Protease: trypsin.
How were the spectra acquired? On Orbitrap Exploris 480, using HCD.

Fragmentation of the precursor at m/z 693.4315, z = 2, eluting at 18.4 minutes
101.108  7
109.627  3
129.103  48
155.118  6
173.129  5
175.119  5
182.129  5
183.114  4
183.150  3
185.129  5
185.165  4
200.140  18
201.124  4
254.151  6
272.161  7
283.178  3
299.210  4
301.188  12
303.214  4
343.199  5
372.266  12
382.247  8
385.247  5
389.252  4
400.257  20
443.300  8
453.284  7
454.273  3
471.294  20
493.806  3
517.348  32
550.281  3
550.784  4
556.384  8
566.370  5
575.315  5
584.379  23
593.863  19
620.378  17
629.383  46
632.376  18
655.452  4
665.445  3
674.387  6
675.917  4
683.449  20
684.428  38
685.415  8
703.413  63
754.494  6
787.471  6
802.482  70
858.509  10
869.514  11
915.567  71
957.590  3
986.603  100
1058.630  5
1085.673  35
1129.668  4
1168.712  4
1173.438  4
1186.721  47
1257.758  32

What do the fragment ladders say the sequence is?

With m/z 693.4315 and charge 2+, the precursor has a neutral mass of 1384.848 Da.

Reading the y ions from the C-terminus, with water plus a proton (19.018) as the start:
y2 303.214: +284.196 = tentatively K + R, order unknown
y4 517.348: +214.134 = tentatively L/I + T, order unknown
y5 632.376: +115.028 = D
y6 703.413: +71.037 = A
y7 802.482: +99.069 = V
y8 915.567: +113.085 = L/I
y9 986.603: +71.036 = A
y10 1085.673: +99.070 = V
y11 1186.721: +101.048 = T
y12 1257.758: +71.037 = A
MH+ minus the last y ion: 128.10 = K

b series from the N-terminal end, starting value H+ (1.007):
b2 200.140: +199.133 = tentatively A + K, order unknown
b3 301.188: +101.048 = T
b4 400.257: +99.069 = V
b5 471.294: +71.037 = A
b6 584.379: +113.085 = L/I
b7 683.449: +99.070 = V
b(n) 869.514: +186.065 = tentatively W, or A + D, or E + G, order unknown

Together the steps give KATVALVAD[gap 214.134][gap 284.196], with each open stretch written as its mass. L is written for L/I.

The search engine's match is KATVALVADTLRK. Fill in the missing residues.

Gap 214.134 -> TL (214.132)
Gap 284.196 -> RK (284.196)
Whole peptide: calculated 1384.840 Da, measured 1384.848.

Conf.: 0.99
Peak labels:
986.60 → y9
915.57 → y8
802.48 → y7
703.41 → y6
129.10 → y1-H2O
1186.72 → y11
629.38 → y12++
684.43 → p-H2O++
1085.67 → y10
1257.76 → y12
517.35 → y4
584.38 → b6
400.26 → b4
683.45 → b7
471.29 → b5
593.86 → y11++
200.14 → b2
632.38 → y5
620.38 → b12++
301.19 → b3
869.51 → b9
443.30 → a5
382.25 → b4-H2O
556.38 → a6
453.28 → b5-H2O
101.11 → a1
272.16 → internal ATV
254.15 → internal ATV-H2O
566.37 → b6-H2O
385.25 → internal TVAL
173.13 → internal TV-CO
185.13 → internal AL
182.13 → b2-H2O
343.20 → internal ATVA
183.11 → b2-NH3
201.12 → internal TV
655.45 → a7
1168.71 → y11-H2O
303.21 → y2
493.81 → y9++
283.18 → b3-H2O
454.27 → b5-NH3